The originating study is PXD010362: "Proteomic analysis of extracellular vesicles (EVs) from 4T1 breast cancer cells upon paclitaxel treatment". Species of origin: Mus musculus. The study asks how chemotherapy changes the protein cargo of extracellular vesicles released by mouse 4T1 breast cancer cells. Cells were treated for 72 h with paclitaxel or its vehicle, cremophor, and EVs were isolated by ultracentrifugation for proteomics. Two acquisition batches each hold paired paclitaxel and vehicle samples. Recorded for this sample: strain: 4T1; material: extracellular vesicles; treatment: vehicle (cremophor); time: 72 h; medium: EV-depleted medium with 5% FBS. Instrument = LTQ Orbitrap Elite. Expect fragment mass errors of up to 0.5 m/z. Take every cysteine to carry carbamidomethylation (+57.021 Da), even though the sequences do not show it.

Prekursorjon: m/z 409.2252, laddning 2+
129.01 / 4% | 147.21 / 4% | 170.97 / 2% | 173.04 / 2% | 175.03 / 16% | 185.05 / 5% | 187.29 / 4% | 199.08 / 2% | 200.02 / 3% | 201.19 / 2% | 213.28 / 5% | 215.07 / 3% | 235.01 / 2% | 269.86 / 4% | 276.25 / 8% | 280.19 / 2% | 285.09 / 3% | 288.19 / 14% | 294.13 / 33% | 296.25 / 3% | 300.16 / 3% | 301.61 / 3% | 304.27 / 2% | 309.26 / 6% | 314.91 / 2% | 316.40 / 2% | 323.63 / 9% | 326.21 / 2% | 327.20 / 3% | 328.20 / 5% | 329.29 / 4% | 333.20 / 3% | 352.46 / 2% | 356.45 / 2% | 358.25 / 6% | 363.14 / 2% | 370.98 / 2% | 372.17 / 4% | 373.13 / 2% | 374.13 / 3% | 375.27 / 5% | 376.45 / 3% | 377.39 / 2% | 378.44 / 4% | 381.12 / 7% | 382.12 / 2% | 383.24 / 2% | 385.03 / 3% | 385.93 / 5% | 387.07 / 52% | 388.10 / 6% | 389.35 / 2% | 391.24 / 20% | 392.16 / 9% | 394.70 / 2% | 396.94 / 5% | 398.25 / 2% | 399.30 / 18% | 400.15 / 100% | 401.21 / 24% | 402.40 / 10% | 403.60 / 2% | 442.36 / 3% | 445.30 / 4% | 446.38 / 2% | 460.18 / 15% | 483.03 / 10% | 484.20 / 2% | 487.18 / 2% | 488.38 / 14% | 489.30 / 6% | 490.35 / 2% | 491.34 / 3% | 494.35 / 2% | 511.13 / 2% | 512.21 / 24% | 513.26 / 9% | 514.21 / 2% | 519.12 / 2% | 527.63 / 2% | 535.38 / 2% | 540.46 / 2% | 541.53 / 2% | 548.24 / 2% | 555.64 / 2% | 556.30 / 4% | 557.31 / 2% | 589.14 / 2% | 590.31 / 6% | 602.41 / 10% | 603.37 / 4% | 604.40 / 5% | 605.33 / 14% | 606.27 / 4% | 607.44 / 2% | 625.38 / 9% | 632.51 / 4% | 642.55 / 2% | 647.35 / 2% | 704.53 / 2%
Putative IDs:
#1 (+42.01)-GQTVGVSK 90%
Modified residues: acetylation on the N-terminus; Calculated mass: 816.4341 Da; Precursor error: +2.1 ppm; Share of listed intensity explained: 18%; Bond coverage: 3 of 7; Order not fixed by the main ion series: G1-Q2, T3-G5, V6-S7
Assignments:
- 147.21: y1+ +K
- 333.20: y3+ +VS
- 590.31: y6+ +TVG
- 200.02: a2+
- 400.15: precursor-H2O++